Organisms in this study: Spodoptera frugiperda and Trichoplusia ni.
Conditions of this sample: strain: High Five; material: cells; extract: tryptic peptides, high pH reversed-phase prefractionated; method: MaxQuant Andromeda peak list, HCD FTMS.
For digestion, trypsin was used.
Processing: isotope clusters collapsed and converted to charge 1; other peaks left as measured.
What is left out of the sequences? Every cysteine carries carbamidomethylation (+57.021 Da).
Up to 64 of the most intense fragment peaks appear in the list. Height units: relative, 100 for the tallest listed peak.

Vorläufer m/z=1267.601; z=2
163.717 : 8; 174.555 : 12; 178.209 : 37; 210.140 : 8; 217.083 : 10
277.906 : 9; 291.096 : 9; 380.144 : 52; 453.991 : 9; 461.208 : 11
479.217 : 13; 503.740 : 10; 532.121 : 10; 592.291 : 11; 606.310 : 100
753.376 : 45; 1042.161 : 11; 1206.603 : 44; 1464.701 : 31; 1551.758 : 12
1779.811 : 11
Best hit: SEYVLYDLSSGNPNELFPTSSSK
Chance of being right: 0.90
Modifications: none
Elemental formula: C112H168N26O41
Theoretical neutral mass: 2533.1860 Da
Cleavages seen: 10 of 22
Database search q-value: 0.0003
Protein's organism: Trichoplusia ni
Order taken from the database: S1-E2, D7-L8, S10-N12, P13-L16, P18-K23
Ion assignments: 606.310 is y6+, 380.144 is b3+, 753.376 is y7+, 1206.603 is y11+, 1464.701 is y14+, 479.217 is b4+, 1551.758 is y15+, 1779.811 is y17+, 461.208 is b4-H2O+, 592.291 is b5+, 217.083 is b2+